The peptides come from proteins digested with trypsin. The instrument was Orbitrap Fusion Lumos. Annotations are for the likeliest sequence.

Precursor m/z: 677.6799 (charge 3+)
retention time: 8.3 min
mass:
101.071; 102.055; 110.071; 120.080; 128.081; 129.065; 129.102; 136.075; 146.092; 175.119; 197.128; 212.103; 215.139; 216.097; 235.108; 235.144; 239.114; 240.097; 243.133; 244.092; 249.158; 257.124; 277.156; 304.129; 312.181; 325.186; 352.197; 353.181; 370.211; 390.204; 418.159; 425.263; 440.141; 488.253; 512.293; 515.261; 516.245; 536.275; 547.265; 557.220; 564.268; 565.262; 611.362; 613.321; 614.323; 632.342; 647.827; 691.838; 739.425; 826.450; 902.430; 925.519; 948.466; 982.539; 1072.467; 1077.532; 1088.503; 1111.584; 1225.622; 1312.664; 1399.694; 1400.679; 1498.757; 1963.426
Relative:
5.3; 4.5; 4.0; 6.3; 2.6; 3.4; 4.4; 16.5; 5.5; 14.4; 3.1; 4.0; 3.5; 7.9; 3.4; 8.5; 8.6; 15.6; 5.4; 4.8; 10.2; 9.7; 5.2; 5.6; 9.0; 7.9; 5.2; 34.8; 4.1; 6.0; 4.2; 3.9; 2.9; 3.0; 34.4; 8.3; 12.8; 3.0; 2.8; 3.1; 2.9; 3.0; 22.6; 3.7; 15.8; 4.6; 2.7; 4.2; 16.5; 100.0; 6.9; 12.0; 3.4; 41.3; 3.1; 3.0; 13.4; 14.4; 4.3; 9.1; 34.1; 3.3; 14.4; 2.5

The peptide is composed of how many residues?
18 amino acid residues.

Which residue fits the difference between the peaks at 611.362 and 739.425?
The interval measures 128.063 and matches glutamine (Q), residue mass 128.059.

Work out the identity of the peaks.
* 175.119 = y1+ +R
* 312.181 = y2+ +H
* 425.263 = y3+ +L
* 512.293 = y4+ +S
* 611.362 = y5+ +V
* 739.425 = y6+ +Q
* 826.450 = y7+ +S
* 925.519 = y8+ +V
* 982.539 = y9+ +G
* 1111.584 = y10+ +E
* 1225.622 = y11+ +N
* 613.321 = y11++
* 1312.664 = y12+ +S
* 1399.694 = y13+ +S
* 1498.757 = y14+ +V
* 257.124 = b2+ +QQ
* 370.211 = b3+ +L
* 632.342 = b5+ +YV
* 647.827 = y12-H2O++
* 691.838 = y13-NH3++
* 239.114 = b2-H2O+
* 240.097 = b2-NH3+
* 352.197 = b3-H2O+
* 353.181 = b3-NH3+
* 515.261 = b4-H2O+
* 516.245 = b4-NH3+
* 614.323 = b5-H2O+
* 902.430 = b8-H2O+
* 1088.503 = b10-H2O+
* 101.071 = a1+
* 216.097 = internal SQ
* 244.092 = internal NE
* 249.158 = internal LY-CO
* 277.156 = internal LY
* 418.159 = internal SSNE
* 102.055 = E immonium
* 110.071 = H immonium
* 136.075 = Y immonium

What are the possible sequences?
1. QQLYVSSNEGVSQVSLHR (confidence 99%)